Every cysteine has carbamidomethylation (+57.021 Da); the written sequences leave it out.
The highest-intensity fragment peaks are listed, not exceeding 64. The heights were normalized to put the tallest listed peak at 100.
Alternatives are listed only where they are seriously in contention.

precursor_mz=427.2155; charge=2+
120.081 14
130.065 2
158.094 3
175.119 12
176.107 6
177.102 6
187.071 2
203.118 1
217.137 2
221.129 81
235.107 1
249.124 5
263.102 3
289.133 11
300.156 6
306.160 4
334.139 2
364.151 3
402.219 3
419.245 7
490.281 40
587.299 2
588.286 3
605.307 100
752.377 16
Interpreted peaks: y1 +R (175.119), y2 +M (306.160), y3 +L (419.245), y4 +A (490.281), y5 +D (605.307), y6 +F (752.377), b2 +TF (249.124), b3 +D (364.151), y1-NH3 (158.094), y2-NH3 (289.133), y3-NH3 (402.219), y5-H2O (587.299), y5-NH3 (588.286), a2 (221.129), internal DA (187.071), internal FD-CO (235.107), internal FD (263.102), internal DAL (300.156), internal FDA (334.139), imm F (120.081)
Leading candidate: TFDALMR 99%
PTMs: none | Formula: C37H60N10O11S | Calculated mass: 852.4164 Da | Precursor error: +0.1 ppm | Intensity explained: 95% | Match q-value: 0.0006 | Order taken from the database: none

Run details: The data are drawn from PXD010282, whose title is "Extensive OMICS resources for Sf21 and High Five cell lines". Organisms in this study: Spodoptera frugiperda and Trichoplusia ni. Recorded for this sample: strain: High Five; material: cells; extract: tryptic peptides, high pH reversed-phase prefractionated; method: MaxQuant Andromeda peak list, HCD FTMS. The protease here was trypsin. Multiply charged fragments may be listed at their singly charged m/z, since the data were charge-deconvoluted.